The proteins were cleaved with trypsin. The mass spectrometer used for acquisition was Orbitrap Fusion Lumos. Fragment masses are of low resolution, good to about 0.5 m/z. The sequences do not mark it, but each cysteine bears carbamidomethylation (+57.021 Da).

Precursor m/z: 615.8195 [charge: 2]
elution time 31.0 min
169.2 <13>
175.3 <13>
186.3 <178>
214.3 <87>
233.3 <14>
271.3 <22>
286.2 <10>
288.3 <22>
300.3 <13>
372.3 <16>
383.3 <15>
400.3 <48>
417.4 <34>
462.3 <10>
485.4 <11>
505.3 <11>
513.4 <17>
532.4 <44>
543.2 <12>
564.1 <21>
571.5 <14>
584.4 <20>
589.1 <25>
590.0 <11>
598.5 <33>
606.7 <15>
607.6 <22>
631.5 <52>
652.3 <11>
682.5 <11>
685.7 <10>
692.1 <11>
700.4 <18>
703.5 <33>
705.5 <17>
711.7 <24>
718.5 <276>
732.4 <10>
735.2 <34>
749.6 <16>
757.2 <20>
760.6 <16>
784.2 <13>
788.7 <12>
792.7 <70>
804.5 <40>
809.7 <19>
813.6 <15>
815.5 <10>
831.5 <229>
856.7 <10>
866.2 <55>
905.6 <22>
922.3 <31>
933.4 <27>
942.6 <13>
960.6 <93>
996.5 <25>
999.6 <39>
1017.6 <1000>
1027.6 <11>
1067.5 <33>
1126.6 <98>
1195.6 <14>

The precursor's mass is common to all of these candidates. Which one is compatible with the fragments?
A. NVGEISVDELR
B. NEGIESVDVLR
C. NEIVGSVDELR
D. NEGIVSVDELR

Choice A, NVGEISVDELR. b and y ions that find a matching peak: 13 for A, 3 for B, 7 for C and 7 for D.

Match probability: 99%
Labelled peaks:
ion	m/z
a2	186.3
b2	214.3
y2	288.3
y3	417.4
y4	532.4
y5	631.5
y6	718.5
y7	831.5
y8	960.6
y9-H2O	999.6
y9	1017.6